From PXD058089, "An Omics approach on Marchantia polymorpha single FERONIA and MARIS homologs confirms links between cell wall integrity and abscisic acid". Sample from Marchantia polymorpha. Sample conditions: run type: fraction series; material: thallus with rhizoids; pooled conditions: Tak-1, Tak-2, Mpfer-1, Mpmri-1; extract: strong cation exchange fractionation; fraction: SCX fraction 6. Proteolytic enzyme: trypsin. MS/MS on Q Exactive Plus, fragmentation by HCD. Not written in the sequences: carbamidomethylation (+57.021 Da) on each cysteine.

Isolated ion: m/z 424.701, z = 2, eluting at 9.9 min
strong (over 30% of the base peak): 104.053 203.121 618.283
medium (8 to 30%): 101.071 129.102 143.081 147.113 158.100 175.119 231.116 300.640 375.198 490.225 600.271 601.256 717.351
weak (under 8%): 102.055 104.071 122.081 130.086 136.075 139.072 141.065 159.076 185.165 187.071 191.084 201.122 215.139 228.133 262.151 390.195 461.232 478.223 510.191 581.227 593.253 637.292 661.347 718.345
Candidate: MVQDAER [0.99]
Calculated monoisotopic mass: 847.3858 Da
Backbone bonds with an ion: 5 of 6
Organism: Marchantia polymorpha
Ions assigned:
* 101.07 = Imm-Q
* 102.06 = Imm-E
* 104.05 = Imm-M
* 159.08 = int. DA-28
* 175.12 = y1
* 187.07 = int. DA
* 203.12 = a2
* 228.13 = int. VQ
* 231.12 = b2
* 300.64 = y5-18^2
* 375.20 = y3
* 490.23 = y4
* 600.27 = y5-18
* 601.26 = y5-17
* 618.28 = y5
* 717.35 = y6